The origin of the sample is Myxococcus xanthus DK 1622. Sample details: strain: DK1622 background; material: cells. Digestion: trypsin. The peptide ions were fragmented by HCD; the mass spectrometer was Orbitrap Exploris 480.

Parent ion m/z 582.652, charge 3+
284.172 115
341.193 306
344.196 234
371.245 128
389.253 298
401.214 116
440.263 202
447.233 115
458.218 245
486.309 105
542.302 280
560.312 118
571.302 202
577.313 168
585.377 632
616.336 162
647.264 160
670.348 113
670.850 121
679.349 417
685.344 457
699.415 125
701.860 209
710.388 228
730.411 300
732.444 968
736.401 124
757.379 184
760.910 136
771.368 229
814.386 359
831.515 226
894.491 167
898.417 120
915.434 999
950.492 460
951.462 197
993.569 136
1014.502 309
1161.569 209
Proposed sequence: KFIPVFVTENMVGHK [0.99]
Modified residues: none | Chemical formula: C82H128N20O20S | Monoisotopic mass: 1744.9334 Da | Matched intensity: 64% | Protein: Small ribosomal subunit protein uS19 (rpsS, Q1D771) | Precursor neutral mass: 1744.934 Da | Order not fixed by the main ion series: K1-I3, H14-K15
Fragment ions: 284.172 is y2, 341.193 is y3, 344.196 is int. PVF, 371.245 is b3-H2O, 389.253 is b3, 440.263 is y4, 458.218 is y8^2, 486.309 is b4, 571.302 is y5, 585.377 is b5, 670.348 is y12-H2O^2, 670.850 is y12-H2O^2+i, 679.349 is y12^2, 685.344 is y6, 732.444 is b6, 814.386 is y7, 831.515 is b7, 915.434 is y8, 1014.502 is y9, 1161.569 is y10